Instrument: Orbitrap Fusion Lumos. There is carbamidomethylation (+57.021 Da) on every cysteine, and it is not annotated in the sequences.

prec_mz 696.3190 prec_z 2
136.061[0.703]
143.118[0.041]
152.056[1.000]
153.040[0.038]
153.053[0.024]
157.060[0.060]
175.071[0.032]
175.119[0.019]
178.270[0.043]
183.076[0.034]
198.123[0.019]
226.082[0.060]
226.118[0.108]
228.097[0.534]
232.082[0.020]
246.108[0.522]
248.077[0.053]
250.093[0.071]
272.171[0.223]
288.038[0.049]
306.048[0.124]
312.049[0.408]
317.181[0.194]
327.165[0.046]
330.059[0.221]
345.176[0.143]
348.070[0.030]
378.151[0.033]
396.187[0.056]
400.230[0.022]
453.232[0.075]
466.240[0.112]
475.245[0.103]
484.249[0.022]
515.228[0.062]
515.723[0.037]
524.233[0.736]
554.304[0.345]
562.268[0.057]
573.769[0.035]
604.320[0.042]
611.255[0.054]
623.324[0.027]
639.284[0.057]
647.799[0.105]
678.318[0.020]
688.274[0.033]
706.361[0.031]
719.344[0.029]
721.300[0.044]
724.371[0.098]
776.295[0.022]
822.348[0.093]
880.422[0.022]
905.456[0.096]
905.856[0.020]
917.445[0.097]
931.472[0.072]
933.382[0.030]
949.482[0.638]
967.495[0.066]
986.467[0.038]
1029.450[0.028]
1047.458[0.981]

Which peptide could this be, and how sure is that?
SSAVPQTS(+79.97)PGQPR (prob. 99%)

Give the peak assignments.
ion	m/z
b2-H2O	157.060
b2	175.071
y1	175.119
int PQ-CO	198.123
int PQ	226.118
b3-H2O	228.097
b3	246.108
y2	272.171
a4	317.181
b4-H2O	327.165
b4	345.176
y3	400.230
y9-H3PO4²⁺	475.245
y9-H2O²⁺	515.228
y9-NH3²⁺	515.723
y9²⁺	524.233
y5	554.304
y10²⁺	573.769
y6-H3PO4	623.324
y6	721.300
y7-H3PO4	724.371
y7	822.348
y8-NH3	933.382
y9-H3PO4	949.482
y9-H2O	1029.450
y9	1047.458